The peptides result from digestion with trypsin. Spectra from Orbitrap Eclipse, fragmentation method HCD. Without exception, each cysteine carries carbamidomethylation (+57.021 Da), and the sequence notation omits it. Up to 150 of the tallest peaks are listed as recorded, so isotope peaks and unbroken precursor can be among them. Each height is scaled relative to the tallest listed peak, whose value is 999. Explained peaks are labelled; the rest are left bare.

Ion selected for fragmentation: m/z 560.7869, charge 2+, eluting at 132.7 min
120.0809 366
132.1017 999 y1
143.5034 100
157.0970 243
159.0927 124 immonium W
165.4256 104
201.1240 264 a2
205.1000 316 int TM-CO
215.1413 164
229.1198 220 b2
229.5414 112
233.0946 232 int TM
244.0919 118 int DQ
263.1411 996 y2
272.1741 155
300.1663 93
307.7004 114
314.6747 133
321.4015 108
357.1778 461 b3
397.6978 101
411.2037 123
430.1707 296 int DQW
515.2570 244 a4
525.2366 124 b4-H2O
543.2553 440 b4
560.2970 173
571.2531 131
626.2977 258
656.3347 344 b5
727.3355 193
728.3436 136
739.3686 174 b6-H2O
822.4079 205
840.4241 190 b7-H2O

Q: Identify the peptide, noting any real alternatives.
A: LDQWLTTML
P(correct): 0.99

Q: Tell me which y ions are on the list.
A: y1 and y2.